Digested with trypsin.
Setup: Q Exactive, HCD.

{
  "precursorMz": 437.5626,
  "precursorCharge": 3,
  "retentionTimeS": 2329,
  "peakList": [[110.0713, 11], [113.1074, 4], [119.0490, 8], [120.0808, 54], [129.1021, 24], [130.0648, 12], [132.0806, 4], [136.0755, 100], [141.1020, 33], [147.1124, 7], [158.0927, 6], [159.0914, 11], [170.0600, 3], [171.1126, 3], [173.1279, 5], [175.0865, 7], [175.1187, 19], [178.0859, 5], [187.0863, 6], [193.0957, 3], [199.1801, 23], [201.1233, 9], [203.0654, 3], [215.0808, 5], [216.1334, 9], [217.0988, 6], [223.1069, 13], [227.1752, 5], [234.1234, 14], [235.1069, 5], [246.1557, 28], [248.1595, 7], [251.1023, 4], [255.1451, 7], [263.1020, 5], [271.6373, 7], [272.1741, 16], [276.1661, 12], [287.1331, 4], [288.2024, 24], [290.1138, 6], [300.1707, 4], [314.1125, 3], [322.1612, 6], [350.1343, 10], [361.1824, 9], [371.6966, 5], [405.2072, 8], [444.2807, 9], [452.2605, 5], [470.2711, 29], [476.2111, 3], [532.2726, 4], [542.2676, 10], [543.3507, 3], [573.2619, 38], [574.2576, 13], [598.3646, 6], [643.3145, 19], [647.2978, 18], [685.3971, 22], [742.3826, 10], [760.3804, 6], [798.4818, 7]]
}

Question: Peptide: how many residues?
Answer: Peptide length = 11 residues.

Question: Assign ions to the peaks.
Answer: y1 = 175.1187, y2 = 272.1741, y4 = 470.2711, y5 = 598.3646, y6 = 685.3971, y7 = 798.4818, b2 = 251.1023, y1-NH3 = 158.0927, y2-NH3 = 255.1451, y4-H2O = 452.2605, a2 = 223.1069, internal SDF = 350.1343, immonium F = 120.0808, immonium Y = 136.0755

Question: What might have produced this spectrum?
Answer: YSDFLSKPTPR, secure

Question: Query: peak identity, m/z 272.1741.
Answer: What appears at m/z 272.1741 is y2, namely the last 2 residues (PR), charge 1+.